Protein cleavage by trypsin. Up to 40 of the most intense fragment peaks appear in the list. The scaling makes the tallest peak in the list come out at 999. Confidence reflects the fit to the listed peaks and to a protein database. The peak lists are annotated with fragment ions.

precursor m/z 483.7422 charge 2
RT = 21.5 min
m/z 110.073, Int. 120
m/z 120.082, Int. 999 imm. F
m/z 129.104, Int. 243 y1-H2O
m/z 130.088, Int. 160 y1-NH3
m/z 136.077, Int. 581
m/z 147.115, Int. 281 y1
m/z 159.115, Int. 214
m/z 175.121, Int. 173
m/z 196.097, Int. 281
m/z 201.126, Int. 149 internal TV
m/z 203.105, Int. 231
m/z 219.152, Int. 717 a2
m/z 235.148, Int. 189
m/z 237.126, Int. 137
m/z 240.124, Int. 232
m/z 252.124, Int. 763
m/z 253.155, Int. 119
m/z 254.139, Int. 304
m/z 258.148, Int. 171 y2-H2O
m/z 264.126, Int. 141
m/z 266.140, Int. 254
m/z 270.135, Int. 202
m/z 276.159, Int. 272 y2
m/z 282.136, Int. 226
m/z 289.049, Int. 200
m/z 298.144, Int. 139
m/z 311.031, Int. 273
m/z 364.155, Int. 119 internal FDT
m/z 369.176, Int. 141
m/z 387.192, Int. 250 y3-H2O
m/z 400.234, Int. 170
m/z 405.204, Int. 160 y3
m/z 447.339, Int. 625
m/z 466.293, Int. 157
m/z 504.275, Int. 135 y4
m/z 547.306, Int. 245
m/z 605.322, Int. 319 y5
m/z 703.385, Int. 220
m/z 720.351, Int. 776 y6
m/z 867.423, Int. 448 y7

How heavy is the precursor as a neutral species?
Mass (neutral) 965.470 Da, computed as (m/z − 1.00728) × 2.

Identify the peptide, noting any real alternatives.
* VFDTVEEK (0.99)

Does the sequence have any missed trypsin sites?
None were missed.

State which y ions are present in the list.
y1, y2, y3, y4, y5, y6 and y7.